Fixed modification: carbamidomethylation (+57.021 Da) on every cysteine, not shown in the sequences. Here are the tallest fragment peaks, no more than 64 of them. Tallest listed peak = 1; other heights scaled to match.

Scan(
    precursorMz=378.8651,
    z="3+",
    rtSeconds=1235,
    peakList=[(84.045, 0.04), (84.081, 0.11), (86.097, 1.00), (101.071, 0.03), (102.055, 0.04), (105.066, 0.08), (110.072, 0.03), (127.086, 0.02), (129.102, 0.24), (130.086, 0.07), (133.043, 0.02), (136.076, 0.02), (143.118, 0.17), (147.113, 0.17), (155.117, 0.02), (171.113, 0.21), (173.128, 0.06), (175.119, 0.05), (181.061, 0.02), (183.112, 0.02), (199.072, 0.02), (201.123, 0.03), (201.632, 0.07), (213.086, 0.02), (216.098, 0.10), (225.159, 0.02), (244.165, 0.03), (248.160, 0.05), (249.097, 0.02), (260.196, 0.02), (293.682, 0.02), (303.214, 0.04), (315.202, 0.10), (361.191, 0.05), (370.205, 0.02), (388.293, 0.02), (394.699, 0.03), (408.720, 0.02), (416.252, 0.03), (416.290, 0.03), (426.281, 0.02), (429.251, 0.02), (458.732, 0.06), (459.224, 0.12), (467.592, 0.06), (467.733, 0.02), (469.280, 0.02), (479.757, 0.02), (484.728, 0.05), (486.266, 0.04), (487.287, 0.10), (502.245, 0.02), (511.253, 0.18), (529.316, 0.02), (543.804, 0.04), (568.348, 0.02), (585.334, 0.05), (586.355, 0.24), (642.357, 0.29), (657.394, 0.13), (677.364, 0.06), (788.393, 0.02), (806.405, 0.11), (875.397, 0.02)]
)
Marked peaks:
y1 +K: 147.113
y2 +L: 260.196
y3 +K: 388.293
y5 +CE: 677.364
y6 +E: 806.405
y7(2+) +Q: 467.733
y8(2+) +S: 511.253
b2 +LS: 201.123
b7: 875.397
y1-H2O: 129.102
y1-NH3: 130.086
y6-H2O: 788.393
y6-H2O(2+): 394.699
y7-H2O(2+): 458.732
y7-NH3(2+): 459.224
y8-H2O(2+): 502.245
b2-H2O: 183.112
a2: 173.128
internal SQ: 216.098
imm. E-H2O: 84.045
imm. K-NH3: 84.081
imm. L/I: 86.097
imm. Q: 101.071
imm. E: 102.055
imm. C(cam): 133.043
Ranking: {"LSQECEKLK": "99%"}
Modifications: only the fixed ones; Error: -1.4 ppm; Intensity explained: 53%; Bonds covered: 7 of 8; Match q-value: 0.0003; Taxon: Homo sapiens; Precursor neutral mass: 1133.573 Da
Likely interfering peptide: VAVATPAK [z=2] - b2 171.113, y3 315.202, y4 416.252, y5 487.287, y6 586.355, y7 657.394

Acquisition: Source species: Homo sapiens. Experimental condition: strain: HEK293T; material: cells; genotype: FLAG-KAP1 overexpression. Digestion protease: trypsin. Fragmentation by HCD; spectra measured on Q Exactive.